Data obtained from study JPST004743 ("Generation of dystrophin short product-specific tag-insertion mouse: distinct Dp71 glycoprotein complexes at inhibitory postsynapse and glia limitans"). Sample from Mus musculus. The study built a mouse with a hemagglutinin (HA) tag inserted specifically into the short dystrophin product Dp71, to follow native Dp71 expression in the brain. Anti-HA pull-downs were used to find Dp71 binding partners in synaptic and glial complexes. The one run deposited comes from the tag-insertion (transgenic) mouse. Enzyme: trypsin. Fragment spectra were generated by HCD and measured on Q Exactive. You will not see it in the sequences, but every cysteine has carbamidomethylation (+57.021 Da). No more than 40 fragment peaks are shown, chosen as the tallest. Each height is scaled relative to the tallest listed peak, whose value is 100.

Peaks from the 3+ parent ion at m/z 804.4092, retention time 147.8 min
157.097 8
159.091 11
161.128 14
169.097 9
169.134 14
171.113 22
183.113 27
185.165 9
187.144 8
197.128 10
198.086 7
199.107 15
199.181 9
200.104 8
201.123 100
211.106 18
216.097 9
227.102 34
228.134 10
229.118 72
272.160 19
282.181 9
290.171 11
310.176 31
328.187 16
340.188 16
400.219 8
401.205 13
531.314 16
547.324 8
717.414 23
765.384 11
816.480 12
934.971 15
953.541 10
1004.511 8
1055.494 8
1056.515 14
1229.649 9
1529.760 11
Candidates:
1) EVVAGSPELGQDFEHVSVLQE[+14.0157]K (25%)
2) EVVAGSPELGQDFEHVSVLQEK[+14.0157] (15%)
Same sequence; the site is what is uncertain.
What each peak is, taking the likeliest candidate: 201.123 a2, 229.118 b2, 227.102 int(PE), 310.176 b3-H2O, 717.414 y6, 171.113 int(VA), 272.160 y2-H2O, 211.106 b2-H2O, 531.314 y4, 328.187 b3, 340.188 int(PEL), 934.971 y16++, 199.107 int(PE-CO), 401.205 y3-NH3, 816.480 y7, 290.171 y2, 1529.760 y13, 765.384 y13++, 228.134 int(VAG), 953.541 y8, 216.097 int(AGS), 1229.649 y10, 400.219 y3-H2O, 198.086 int(AGS-H2O)